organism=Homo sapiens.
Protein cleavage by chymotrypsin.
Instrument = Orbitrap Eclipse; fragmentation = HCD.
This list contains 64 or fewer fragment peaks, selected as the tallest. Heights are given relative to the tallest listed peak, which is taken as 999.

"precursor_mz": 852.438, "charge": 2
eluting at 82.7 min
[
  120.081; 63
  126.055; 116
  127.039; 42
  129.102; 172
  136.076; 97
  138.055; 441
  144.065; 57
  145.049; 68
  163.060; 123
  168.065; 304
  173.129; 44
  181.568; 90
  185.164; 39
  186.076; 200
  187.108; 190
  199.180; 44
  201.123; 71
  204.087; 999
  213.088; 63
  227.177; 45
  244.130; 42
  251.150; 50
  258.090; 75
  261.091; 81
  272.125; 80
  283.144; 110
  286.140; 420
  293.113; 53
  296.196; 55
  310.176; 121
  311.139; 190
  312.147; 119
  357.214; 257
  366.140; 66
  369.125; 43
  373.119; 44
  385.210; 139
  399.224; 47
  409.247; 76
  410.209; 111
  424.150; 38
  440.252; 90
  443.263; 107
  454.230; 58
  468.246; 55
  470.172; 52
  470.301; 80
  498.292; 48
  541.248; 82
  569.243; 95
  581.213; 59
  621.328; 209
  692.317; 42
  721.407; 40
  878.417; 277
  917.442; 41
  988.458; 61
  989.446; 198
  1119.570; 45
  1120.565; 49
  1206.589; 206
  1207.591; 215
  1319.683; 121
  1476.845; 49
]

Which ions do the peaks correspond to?
310.176 (y2 +KY); 409.247 (y3 +V); 621.328 (y5 +PD); 878.417 (y7 +PC[Carbamidomethyl]); 1119.570 (y9 +IQ); 1206.589 (y10 +S); 1319.683 (y11 +I); 286.140 (b3 +LGD); 385.210 (b4 +V); 498.292 (b5 +I); 988.458 (y8-H2O); 989.446 (y8-NH3); 357.214 (a4); 470.301 (a5); 272.125 (int GDV); 373.119 (int C[Carbamidomethyl]PD); 440.252 (int PDVK); 470.172 (int PC[Carbamidomethyl]PD); 569.243 (int PC[Carbamidomethyl]PDV); 136.076 (immonium Y); 1120.565 (y9 M+1); 1207.591 (y10 M+1)

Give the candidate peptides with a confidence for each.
{"LGDVISIQPC[Carbamidomethyl]PDVKY": "near certain"}